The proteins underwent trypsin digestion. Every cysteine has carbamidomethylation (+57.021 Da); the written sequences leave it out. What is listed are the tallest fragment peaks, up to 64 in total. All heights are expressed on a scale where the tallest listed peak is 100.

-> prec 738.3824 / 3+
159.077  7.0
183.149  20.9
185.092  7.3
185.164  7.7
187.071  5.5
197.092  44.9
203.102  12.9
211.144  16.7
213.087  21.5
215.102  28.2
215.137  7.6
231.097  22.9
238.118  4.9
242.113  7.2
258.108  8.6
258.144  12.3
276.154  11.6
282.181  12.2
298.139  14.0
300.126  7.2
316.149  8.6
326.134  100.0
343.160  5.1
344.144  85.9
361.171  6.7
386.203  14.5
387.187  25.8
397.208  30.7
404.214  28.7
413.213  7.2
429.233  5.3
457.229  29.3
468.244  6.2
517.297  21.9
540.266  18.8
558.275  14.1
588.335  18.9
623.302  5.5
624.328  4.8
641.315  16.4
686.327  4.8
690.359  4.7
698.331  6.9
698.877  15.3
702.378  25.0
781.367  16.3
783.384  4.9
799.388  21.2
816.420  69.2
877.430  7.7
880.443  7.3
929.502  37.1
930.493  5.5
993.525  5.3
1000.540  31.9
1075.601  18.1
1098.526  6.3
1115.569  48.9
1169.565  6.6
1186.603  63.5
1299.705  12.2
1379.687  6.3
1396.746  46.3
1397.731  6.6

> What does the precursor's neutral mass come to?
First m/z − 1.00728, then × 3: 2212.125 Da.

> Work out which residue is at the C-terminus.
K, that is, lysine.

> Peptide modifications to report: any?
Yes: acetylation on the N-terminus.

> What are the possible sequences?
1) [Acetyl]-ATELTTGTPLADALNNAIQEK [high]

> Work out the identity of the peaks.
m/z 276.154: y2
m/z 404.214: y3
m/z 517.297: y4
m/z 588.335: y5
m/z 702.378: y6
m/z 816.420: y7
m/z 929.502: y8
m/z 1000.540: y9
m/z 1115.569: y10
m/z 1186.603: y11
m/z 1396.746: y13
m/z 698.877: y13++
m/z 215.102: b2
m/z 344.144: b3
m/z 457.229: b4
m/z 558.275: b5
m/z 258.144: y2-H2O
m/z 386.203: y3-H2O
m/z 387.187: y3-NH3
m/z 690.359: y13-NH3++
m/z 197.092: b2-H2O
m/z 326.134: b3-H2O
m/z 540.266: b5-H2O
m/z 641.315: b6-H2O
m/z 698.331: b7-H2O
m/z 799.388: b8-H2O
m/z 316.149: a3
m/z 429.233: a4
m/z 159.077: TG internal
m/z 183.149: PL-CO internal
m/z 185.092: TT-H2O internal
m/z 187.071: AD internal
m/z 203.102: TT internal
m/z 211.144: PL internal
m/z 213.087: TE-H2O internal
m/z 215.137: LT internal
m/z 231.097: TE internal
m/z 258.108: QE internal
m/z 282.181: PLA internal
m/z 361.171: TTGT internal
m/z 397.208: PLAD internal
m/z 413.213: ALNN internal
m/z 468.244: PLADA internal

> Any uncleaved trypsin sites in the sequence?
There are none.